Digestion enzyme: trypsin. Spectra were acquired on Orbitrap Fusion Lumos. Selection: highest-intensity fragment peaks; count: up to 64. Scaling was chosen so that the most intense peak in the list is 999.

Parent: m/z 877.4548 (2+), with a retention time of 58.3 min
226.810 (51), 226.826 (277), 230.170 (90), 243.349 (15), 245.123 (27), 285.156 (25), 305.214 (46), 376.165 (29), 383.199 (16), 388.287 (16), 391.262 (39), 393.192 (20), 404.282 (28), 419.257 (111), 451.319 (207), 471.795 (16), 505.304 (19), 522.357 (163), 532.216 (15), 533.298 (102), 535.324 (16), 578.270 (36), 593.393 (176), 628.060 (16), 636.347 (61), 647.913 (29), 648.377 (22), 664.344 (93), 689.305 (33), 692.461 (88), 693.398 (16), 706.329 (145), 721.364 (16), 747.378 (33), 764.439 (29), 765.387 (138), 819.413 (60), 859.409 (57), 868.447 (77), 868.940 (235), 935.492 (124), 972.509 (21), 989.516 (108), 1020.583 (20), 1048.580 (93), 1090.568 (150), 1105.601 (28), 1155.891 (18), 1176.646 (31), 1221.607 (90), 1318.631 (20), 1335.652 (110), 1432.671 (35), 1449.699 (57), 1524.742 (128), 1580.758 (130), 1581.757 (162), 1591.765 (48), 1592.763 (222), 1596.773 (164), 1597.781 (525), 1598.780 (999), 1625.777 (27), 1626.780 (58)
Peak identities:
mz,ion
245.123,y2-NH3
305.214,tag ion
376.165,y3-NH3
391.262,a1
393.192,y3
419.257,b1
505.304,a2
533.298,b2
578.270,y5
636.347,a3
664.344,b3
689.305,y7-NH3
706.329,y7
747.378,b4-H2O
765.387,b4
819.413,y8
859.409,y9-NH3
868.447,prec-H2O^2
868.940,prec-NH3^2
935.492,b6
989.516,y10
1020.583,a7
1048.580,b7
1090.568,y11
1105.601,b8
1176.646,b9
1221.607,y12
1318.631,y13-NH3
1335.652,y13
Peptide: (tmtpro)-NNMTIGIGAGQMSR, 99%
Chemical formula: C65[13C]7H125N21[15N]2O23S2 | Precursor error: +0.8 ppm | Bond coverage: 9 of 13 | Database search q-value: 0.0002 | Precursor neutral mass: 1752.895 Da | Stretches of unproven order: I5-G6, G10-Q11, M12-R14